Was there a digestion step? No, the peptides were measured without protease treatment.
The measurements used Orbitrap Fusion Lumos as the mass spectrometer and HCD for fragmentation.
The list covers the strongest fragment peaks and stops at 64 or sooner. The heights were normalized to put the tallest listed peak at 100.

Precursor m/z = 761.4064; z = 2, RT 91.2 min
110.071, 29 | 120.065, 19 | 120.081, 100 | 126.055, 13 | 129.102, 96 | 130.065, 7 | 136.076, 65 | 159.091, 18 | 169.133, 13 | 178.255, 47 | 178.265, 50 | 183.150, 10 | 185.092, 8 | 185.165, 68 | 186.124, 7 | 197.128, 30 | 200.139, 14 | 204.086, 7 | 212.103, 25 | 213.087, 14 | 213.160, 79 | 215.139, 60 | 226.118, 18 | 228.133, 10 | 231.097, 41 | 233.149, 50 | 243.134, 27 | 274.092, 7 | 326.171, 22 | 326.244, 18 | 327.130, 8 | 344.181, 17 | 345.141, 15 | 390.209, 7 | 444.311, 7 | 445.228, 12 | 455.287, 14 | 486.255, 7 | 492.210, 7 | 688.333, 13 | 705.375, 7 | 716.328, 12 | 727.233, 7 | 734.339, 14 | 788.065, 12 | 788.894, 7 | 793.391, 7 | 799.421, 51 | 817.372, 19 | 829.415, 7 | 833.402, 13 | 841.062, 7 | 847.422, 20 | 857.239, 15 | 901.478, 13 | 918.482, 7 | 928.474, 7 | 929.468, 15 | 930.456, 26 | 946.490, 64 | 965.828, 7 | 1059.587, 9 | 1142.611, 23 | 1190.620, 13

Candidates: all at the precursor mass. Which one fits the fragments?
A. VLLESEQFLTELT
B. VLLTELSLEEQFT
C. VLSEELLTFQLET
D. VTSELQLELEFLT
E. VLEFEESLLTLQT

A, peptide VLLESEQFLTELT. Matches among the b and y ions: 7 for A, 3 for B, 2 for C, 3 for D and 2 for E.

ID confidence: 0.99
Fragment annotation:
F immonium	120.081
b2	213.160
a2	185.165
b8	946.490
y2-H2O	215.139
b7	799.421
y2	233.149
int. TE	231.097
int. LE	243.134
b10-H2O	1142.611
y1	120.065
b3	326.244
y3-H2O	344.181
int. SEQ	345.141
b8-NH3	929.468
int. TE-H2O	213.087
b4	455.287
y4-H2O	445.228
int. SEQ-H2O	327.130
int. SEQF	492.210
b8-H2O	928.474
y6-H2O	705.375